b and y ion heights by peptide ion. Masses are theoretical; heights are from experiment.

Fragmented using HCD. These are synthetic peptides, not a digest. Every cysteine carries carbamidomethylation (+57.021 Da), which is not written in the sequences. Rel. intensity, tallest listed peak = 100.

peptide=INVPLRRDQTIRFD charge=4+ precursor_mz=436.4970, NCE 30
- 228.1343 1 (b2)
- 437.2143 1 (y3)
- 472.9284 9 (y11³⁺)
- 505.9512 22 (y12³⁺)
- 543.9655 100 (y13³⁺)
- 708.8890 2 (y11²⁺)
- 779.4046 2 (y6)

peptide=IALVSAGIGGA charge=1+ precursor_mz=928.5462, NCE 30
- 185.1284 56 (b2)
- 204.0979 21 (y3)
- 298.2125 100 (b3)
- 317.1819 16 (y4)
- 374.2034 17 (y5)
- 445.2405 24 (y6)
- 484.3130 10 (b5)
- 532.2725 26 (y7)
- 555.3501 13 (b6)
- 612.3715 72 (b7)
- 631.3409 6 (y8)
- 725.4556 12 (b8)
- 744.4250 4 (y9)

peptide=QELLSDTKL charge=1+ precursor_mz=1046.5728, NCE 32
- 258.1085 65 (b2)
- 260.1969 28 (y2)
- 361.2445 40 (y3)
- 371.1925 100 (b3)
- 476.2715 19 (y4)
- 484.2766 23 (b4)
- 563.3035 58 (y5)
- 571.3086 8 (b5)
- 676.3876 30 (y6)
- 686.3356 15 (b6)
- 787.3832 10 (b7)
- 789.4716 32 (y7)
- 915.4782 10 (b8)
- 918.5142 4 (y8)

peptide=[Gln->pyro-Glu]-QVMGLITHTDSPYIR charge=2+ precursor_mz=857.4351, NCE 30
- 175.1190 16 (y1)
- 288.2030 3 (y2)
- 342.1482 26 (b3)
- 399.1697 100 (b4)
- 494.7460 17 (y8²⁺)
- 512.2537 55 (b5)
- 545.2698 22 (y9²⁺)
- 548.3191 14 (y4)
- 601.8118 15 (y10²⁺)
- 625.3378 10 (b6)
- 635.3511 55 (y5)
- 658.3539 6 (y11²⁺)
- 686.8646 12 (y12²⁺)
- 726.3855 12 (b7)
- 750.3781 20 (y6)
- 752.3848 11 (y13²⁺)
- 851.4258 43 (y7)
- 863.4444 5 (b8)
- 964.4921 4 (b9)
- 988.4847 47 (y8)
- 1079.5190 13 (b10)
- 1089.5323 79 (y9)
- 1166.5510 5 (b11)
- 1202.6165 25 (y10)
- 1315.7004 3 (y11)
- 1372.7219 3 (y12)
- 1426.6671 2 (b13)

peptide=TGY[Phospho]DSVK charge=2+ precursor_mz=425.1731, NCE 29
- 147.1128 30 (y1)
- 159.0764 13 (b2)
- 246.1812 8 (y2)
- 333.2133 17 (y3)
- 374.6493 10 (y6²⁺)
- 402.1061 6 (b3)
- 448.2402 11 (y4)
- 517.1330 6 (b4)
- 604.1650 4 (b5)
- 691.2698 38 (y5)
- 748.2913 100 (y6)

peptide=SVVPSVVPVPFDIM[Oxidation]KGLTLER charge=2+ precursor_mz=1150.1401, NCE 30
- 175.1190 6 (y1)
- 187.1077 26 (b2)
- 286.1761 19 (b3)
- 383.2289 70 (b4)
- 470.2609 12 (b5)
- 569.3293 29 (b6)
- 668.3978 20 (b7)
- 688.3988 5 (y6)
- 718.3843 24 (y12²⁺)
- 816.4449 35 (y14²⁺)
- 864.5189 5 (b9)
- 865.9791 16 (y15²⁺)
- 1007.5557 72 (y18²⁺)
- 1057.0900 6 (y19²⁺)
- 1076.6133 11 (y9)
- 1435.7614 35 (y12)
- 1631.8826 100 (y14)
- 1730.9509 13 (y15)

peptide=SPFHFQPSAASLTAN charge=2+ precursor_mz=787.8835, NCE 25
- 133.0608 48 (y1)
- 185.0921 3 (b2)
- 204.0979 50 (y2)
- 305.1456 57 (y3)
- 332.1605 2 (b3)
- 418.2296 15 (y4)
- 469.2194 8 (b4)
- 500.2378 10 (b9²⁺)
- 505.2617 15 (y5)
- 535.7563 35 (b10²⁺)
- 576.2988 8 (y6)
- 579.2723 57 (b11²⁺)
- 616.2878 13 (b5)
- 622.3069 5 (y12²⁺)
- 635.8144 25 (b12²⁺)
- 686.3383 100 (b13²⁺)
- 721.8568 30 (b14²⁺)
- 744.3464 85 (b6)
- 831.4207 27 (y9)
- 841.3992 3 (b7)
- 928.4312 8 (b8)
- 999.4683 23 (b9)
- 1070.5054 52 (b10)
- 1157.5375 32 (b11)
- 1243.6066 2 (y12)
- 1270.6215 47 (b12)
- 1371.6692 20 (b13)
- 1442.7063 5 (b14)

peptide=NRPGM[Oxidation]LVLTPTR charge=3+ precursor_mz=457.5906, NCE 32
- 175.1190 11 (y1)
- 187.1133 6 (y3²⁺)
- 213.1164 1 (b4²⁺)
- 271.1513 10 (b2)
- 276.1666 2 (y2)
- 286.6341 27 (b5²⁺)
- 343.1761 7 (b6²⁺)
- 373.2194 29 (y3)
- 392.7104 4 (b7²⁺)
- 425.2256 17 (b4)
- 474.2671 31 (y4)
- 572.2609 48 (b5)
- 587.3511 100 (y5)
- 685.3450 42 (b6)
- 784.4134 9 (b7)
- 799.5036 4 (y7)
- 897.4975 2 (b8)